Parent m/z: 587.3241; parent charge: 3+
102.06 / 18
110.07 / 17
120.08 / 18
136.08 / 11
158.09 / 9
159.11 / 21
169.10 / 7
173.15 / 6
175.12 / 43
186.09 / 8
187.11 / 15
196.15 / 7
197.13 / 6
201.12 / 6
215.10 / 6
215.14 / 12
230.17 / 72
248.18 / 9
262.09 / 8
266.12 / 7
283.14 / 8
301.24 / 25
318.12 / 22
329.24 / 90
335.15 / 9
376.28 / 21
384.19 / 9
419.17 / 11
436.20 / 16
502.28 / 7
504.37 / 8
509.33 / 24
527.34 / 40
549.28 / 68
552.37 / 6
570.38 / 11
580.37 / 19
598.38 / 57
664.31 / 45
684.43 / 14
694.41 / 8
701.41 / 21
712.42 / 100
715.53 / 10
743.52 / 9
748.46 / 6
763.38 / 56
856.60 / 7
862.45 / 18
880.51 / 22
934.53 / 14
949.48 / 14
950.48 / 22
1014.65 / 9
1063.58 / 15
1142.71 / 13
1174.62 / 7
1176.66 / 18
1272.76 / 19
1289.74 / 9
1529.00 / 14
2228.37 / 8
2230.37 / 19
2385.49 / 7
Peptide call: (tmt)-VPTANVSVVDLTC(cam)R
Confidence: 0.99
Modified residues: a TMT 6/10/11-plex tag on the N-terminus and carbamidomethylation on C13 | Chemical formula: C72[13C]4H131N20[15N]O24S | Calculated mass: 1758.9501 Da | Mass error: +0.2 ppm | Explained intensity: 70% | Species: Homo sapiens | Order not fixed by the main ion series: P2-T3
Fragment annotation:
158.09,y1-NH3
159.11,int(VS-CO)
169.10,int(VS-H2O)
175.12,y1
186.09,int(AN)
187.11,int(VS)
197.13,int(LT-H2O)
215.10,int(VD)
215.14,int(LT)
230.17,tag ion
262.09,int(TC(cam))
301.24,a1
318.12,y2-NH3
329.24,b1
335.15,y2
384.19,int(PTAN)
419.17,y3-NH3
436.20,y3
509.33,b3-H2O
527.34,b3
549.28,y4
570.38,a4
580.37,b4-H2O
598.38,b4
664.31,y5
684.43,a5
694.41,b5-H2O
712.42,b5
763.38,y6
862.45,y7
880.51,b7-H2O
949.48,y8

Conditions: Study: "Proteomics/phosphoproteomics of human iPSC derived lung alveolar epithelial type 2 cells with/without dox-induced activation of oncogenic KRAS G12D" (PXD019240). Species of origin: Homo sapiens. Recorded for this sample: strain: iPSC line with NKX2-1 GFP and SFTPC tdTomato reporters; material: iPSC-derived alveolar epithelial type 2 cells; genotype: doxycycline-inducible KRAS G12D in AAVS1; extract: whole proteome; tmt mix: doxycycline vs vehicle. Digestion enzyme: trypsin. Spectra from Q Exactive HF-X. Peaks come from MaxQuant's processed lists, in which most multiply charged fragments are given as 1+.